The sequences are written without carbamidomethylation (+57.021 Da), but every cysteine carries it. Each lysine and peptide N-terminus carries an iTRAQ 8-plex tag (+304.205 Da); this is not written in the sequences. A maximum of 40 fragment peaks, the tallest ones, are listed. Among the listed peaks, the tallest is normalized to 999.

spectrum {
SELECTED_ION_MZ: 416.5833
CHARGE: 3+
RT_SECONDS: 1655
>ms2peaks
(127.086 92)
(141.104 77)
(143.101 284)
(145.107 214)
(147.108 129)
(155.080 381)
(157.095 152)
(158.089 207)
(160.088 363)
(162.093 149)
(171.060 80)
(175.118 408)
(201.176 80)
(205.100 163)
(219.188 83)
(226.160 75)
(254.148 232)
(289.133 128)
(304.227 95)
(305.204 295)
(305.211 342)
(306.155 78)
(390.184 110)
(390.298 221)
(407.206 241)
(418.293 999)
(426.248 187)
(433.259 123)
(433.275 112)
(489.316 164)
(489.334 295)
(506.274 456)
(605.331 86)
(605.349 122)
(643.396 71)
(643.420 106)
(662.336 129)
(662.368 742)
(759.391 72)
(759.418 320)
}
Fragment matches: y1 (175.118) | y2 (306.155) | y3 (407.206) | y4 (506.274) | y5 (605.349) | y6 (662.368) | y7 (759.418) | b1 (418.293) | b2 (489.334) | b4 (643.396) | y2-NH3 (289.133) | y3-NH3 (390.184) | a1 (390.298) | int. PG-CO (127.086) | int. PG (155.080) | int. GV (157.095) | int. PGV (254.148) | cleaved tag (305.211)
Peptide matches:
  IAPGVVTMR - confident, 99%
Mods: only the fixed ones
Elemental formula: C48[13C]7H98N15[15N]O14S
Calculated mass: 1246.7374 Da
Mass error: -7.5 ppm
Backbone bonds with an ion: 8 of 8
Species: Mus musculus

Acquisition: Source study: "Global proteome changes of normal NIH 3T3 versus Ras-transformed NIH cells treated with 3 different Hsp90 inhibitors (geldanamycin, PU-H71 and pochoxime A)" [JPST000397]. Sample species: Mus musculus. The sample: material: cultured fibroblast cells; time: 24 h treatment; medium: DMEM with 10% fetal bovine serum; mixed in run: normal NIH-3T3 and Ras-transformed NIH-3T3 cells treated with vehicle (DMSO), geldanamycin, PU-H71 or pochoxime A. Protein cleavage by trypsin. Acquisition instrument: TripleTOF 5600.